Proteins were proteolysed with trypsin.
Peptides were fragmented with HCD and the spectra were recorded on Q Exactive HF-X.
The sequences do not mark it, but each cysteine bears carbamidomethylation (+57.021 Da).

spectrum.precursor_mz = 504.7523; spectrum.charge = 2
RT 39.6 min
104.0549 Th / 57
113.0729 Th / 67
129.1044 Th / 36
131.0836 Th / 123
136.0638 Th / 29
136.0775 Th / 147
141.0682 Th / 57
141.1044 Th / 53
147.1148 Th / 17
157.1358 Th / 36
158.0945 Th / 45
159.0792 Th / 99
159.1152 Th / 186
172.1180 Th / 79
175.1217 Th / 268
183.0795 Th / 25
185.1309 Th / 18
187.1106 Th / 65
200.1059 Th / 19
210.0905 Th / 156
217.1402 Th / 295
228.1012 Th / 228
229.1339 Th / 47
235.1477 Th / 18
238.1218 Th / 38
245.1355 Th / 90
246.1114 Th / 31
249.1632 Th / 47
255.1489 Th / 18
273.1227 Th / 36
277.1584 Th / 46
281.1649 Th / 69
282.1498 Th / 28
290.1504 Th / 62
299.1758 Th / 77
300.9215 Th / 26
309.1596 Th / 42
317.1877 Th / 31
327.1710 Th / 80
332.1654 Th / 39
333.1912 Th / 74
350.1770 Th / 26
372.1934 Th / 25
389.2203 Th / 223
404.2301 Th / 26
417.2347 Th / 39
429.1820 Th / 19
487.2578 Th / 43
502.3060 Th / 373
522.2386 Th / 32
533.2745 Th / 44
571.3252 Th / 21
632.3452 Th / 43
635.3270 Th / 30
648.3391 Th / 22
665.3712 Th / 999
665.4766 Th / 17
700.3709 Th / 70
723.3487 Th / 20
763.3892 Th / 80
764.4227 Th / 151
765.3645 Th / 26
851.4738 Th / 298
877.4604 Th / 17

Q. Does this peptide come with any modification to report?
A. Yes, oxidation on M6.

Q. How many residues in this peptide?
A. Peptide length = 8 residues.

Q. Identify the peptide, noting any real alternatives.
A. MIELAM[Oxidation]ER
Posterior probability: 99%

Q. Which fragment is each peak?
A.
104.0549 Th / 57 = M immonium
113.0729 Th / 67 = unassigned
129.1044 Th / 36 = unassigned
131.0836 Th / 123 = unassigned
136.0638 Th / 29 = unassigned
136.0775 Th / 147 = unassigned
141.0682 Th / 57 = unassigned
141.1044 Th / 53 = unassigned
147.1148 Th / 17 = unassigned
157.1358 Th / 36 = unassigned
158.0945 Th / 45 = y1-NH3
159.0792 Th / 99 = unassigned
159.1152 Th / 186 = unassigned
172.1180 Th / 79 = unassigned
175.1217 Th / 268 = y1
183.0795 Th / 25 = unassigned
185.1309 Th / 18 = unassigned
187.1106 Th / 65 = unassigned
200.1059 Th / 19 = unassigned
210.0905 Th / 156 = unassigned
217.1402 Th / 295 = a2
228.1012 Th / 228 = unassigned
229.1339 Th / 47 = unassigned
235.1477 Th / 18 = unassigned
238.1218 Th / 38 = unassigned
245.1355 Th / 90 = b2
246.1114 Th / 31 = unassigned
249.1632 Th / 47 = unassigned
255.1489 Th / 18 = unassigned
273.1227 Th / 36 = unassigned
277.1584 Th / 46 = unassigned
281.1649 Th / 69 = unassigned
282.1498 Th / 28 = unassigned
290.1504 Th / 62 = unassigned
299.1758 Th / 77 = unassigned
300.9215 Th / 26 = unassigned
309.1596 Th / 42 = y5-H2O++
317.1877 Th / 31 = unassigned
327.1710 Th / 80 = unassigned
332.1654 Th / 39 = unassigned
333.1912 Th / 74 = unassigned
350.1770 Th / 26 = unassigned
372.1934 Th / 25 = unassigned
389.2203 Th / 223 = unassigned
404.2301 Th / 26 = unassigned
417.2347 Th / 39 = unassigned
429.1820 Th / 19 = unassigned
487.2578 Th / 43 = unassigned
502.3060 Th / 373 = unassigned
522.2386 Th / 32 = y4
533.2745 Th / 44 = unassigned
571.3252 Th / 21 = y5-CH4SO
632.3452 Th / 43 = unassigned
635.3270 Th / 30 = y5
648.3391 Th / 22 = unassigned
665.3712 Th / 999 = unassigned
665.4766 Th / 17 = unassigned
700.3709 Th / 70 = y6-CH4SO
723.3487 Th / 20 = unassigned
763.3892 Th / 80 = unassigned
764.4227 Th / 151 = unassigned
765.3645 Th / 26 = unassigned
851.4738 Th / 298 = unassigned
877.4604 Th / 17 = y7

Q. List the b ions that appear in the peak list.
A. b2.

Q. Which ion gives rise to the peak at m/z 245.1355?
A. At m/z 245.1355: b2, corresponding to the first 2 residues (MI), charge 1+.

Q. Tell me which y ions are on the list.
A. y1, y4, y5 and y7.

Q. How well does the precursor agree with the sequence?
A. A theoretical m/z of 504.7463 puts the error at +11.9 ppm.